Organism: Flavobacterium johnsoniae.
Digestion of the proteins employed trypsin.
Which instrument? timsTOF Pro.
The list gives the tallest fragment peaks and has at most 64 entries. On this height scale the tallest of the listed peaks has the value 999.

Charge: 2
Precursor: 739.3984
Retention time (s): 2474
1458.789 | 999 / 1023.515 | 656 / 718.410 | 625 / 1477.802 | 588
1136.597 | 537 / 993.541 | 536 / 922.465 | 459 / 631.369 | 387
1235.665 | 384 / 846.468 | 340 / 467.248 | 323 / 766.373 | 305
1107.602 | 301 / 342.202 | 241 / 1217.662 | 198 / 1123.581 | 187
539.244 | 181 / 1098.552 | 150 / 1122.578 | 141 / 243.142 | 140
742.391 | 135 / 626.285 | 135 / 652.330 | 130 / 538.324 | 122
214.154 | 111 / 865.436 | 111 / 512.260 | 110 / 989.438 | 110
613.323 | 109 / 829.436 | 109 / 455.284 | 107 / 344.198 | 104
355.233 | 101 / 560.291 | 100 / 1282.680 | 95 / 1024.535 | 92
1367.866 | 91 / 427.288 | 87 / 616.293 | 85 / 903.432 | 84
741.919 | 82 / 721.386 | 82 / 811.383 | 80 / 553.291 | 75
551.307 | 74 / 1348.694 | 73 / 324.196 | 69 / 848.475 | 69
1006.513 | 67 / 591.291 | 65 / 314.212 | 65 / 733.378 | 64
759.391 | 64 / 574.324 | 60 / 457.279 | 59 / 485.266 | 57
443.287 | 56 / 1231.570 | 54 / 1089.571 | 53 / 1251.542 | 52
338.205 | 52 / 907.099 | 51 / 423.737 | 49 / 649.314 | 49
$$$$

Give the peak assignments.
| m/z | ion |
|---|---|
| 539.244 | y5 |
| 652.330 | y6 |
| 766.373 | y7 |
| 865.436 | y8 |
| 922.465 | y9 |
| 1023.515 | y10 |
| 512.260 | y10(2+) |
| 1136.597 | y11 |
| 1235.665 | y12 |
| 342.202 | b3 |
| 455.284 | b4 |
| 560.291 | y11-NH3(2+) |
| 1217.662 | y12-H2O |
| 324.196 | b3-H2O |
| 538.324 | b5-H2O |
| 314.212 | a3 |
| 427.288 | a4 |

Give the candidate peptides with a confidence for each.
EIVLTGVNIGDYGK (prob. 99%)
Probable second peptide in the scan: QLLEFQSGNSLIK [z=2] - b3 355.233, y7 718.410, y8 846.468, y9 993.541, y10 1122.578